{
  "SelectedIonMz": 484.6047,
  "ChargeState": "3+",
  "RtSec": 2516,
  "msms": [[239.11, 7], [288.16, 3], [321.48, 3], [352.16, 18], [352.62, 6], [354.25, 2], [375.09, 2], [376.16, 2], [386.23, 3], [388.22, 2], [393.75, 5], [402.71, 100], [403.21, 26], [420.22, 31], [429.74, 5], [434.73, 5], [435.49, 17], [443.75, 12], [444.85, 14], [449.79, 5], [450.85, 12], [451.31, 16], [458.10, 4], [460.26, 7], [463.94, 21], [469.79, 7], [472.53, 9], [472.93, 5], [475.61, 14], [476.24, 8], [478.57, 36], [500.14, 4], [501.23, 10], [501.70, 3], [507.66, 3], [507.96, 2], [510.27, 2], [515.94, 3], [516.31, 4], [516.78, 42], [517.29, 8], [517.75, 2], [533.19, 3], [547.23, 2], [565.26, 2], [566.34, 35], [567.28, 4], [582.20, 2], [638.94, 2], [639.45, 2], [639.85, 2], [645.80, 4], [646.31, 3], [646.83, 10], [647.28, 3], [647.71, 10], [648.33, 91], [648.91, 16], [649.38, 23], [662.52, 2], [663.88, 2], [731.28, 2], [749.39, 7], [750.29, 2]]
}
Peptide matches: {"(tmtpro)-DIDTHDK(tmtpro)": "99%"}
Modifications: a TMTpro tag on the N-terminus and a TMTpro tag on K7
Formula: C50[13C]14H104N12[15N]4O21
Calculated monoisotopic mass: 1450.7913 Da
Precursor neutral mass: 1450.792 Da
Interpreted peaks:
- y3^2+, 352.16
- y4^2+, 402.71
- b1, 420.22
- b5^2+, 443.75
- y1, 451.31
- y5^2+, 460.26
- prec-H2O^3+, 478.57
- b6^2+, 501.23
- y6^2+, 516.78
- y2, 566.34
- y2 13C, 567.28
- b3, 648.33
- b4, 749.39
- b4 13C, 750.29

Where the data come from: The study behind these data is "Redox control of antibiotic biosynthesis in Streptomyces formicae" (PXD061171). Sample: Streptomyces formicae. Recorded for this sample: material: whole-cell biomass; medium: SFM agar; time: 5 days growth. Digestion protease: trypsin. Tandem mass spectra were obtained on Orbitrap Eclipse by means of CID fragmentation. The fragment scans are low resolution (about ±0.5 m/z).